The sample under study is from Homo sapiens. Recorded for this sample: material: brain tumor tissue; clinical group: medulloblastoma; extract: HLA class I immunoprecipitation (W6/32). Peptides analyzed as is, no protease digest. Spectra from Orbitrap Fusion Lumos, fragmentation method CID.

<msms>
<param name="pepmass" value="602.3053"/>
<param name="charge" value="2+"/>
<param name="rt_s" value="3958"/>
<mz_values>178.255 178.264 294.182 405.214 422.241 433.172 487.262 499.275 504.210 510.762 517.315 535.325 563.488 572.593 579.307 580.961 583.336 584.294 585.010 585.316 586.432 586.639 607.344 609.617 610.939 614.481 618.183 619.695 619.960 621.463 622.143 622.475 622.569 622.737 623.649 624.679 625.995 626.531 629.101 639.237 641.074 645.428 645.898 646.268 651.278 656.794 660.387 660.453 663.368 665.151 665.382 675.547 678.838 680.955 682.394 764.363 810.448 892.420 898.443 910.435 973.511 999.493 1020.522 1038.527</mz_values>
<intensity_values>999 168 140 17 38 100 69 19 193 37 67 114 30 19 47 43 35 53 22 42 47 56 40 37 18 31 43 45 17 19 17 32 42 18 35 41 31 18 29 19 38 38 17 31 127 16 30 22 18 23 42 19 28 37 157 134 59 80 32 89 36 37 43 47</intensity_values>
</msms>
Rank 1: ETYGAFLQKF
Match probability: 0.99
PTMs: none
Chemical formula: C58H82N12O16
Share of listed intensity explained: 38%
Precursor neutral mass: 1202.596 Da
Fragment assignments: y2 +KF (294.182), y3 +Q (422.241), y4 +L (535.325), y5 +F (682.394), y7 +GA (810.448), y8 +Y (973.511), y8 2+ (487.262), b8 (910.435), b9 +K (1038.527), y3-NH3 (405.214), y4-H2O (517.315), b4-H2O (433.172), b5-H2O (504.210), b6-H2O (651.278), b7-H2O (764.363), b8-H2O (892.420), b9-H2O (1020.522), b9-H2O 2+ (510.762)